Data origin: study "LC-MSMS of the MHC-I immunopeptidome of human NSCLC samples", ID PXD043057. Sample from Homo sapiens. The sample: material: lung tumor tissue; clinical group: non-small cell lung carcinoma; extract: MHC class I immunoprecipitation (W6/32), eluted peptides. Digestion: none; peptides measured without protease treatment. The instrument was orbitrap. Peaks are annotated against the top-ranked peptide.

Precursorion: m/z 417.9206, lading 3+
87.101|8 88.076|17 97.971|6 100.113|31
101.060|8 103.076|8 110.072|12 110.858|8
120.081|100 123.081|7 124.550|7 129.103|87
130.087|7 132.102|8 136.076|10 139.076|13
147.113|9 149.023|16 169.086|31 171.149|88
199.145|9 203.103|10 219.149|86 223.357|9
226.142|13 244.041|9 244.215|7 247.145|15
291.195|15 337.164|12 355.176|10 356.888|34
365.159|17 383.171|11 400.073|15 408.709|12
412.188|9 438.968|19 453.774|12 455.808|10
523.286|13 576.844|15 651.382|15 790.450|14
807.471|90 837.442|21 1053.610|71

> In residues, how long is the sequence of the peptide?
Peptide length = 11 residues.

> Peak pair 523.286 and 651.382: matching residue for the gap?
The match is lysine (K): gap 128.096, residue mass 128.095.

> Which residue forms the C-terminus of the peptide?
K (lysine).

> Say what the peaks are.
y1 at 147.11 | y4 at 523.29 | y5 at 651.38 | y7 at 807.47 | y8(2+) at 453.77 | y9 at 1053.61 | y10(2+) at 576.84 | b2 at 199.15 | y1-18 at 129.10 | y1-17 at 130.09 | y7-17 at 790.45 | a2 at 171.15 | internal VF-28 at 219.15 | internal VF at 247.15 | immonium F at 120.08 | immonium Y at 136.08

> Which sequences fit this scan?
VVFVGVKYVNK (0.99)

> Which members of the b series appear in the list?
b2.

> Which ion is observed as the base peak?
The ion immonium F accounts for m/z 120.081: the immonium ion of phenylalanine.

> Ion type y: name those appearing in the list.
y1, y4, y5, y7, y8, y9 and y10.

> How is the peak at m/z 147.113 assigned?
m/z 147.113 is assigned as y1, that is, the last residue (K), charge 1+.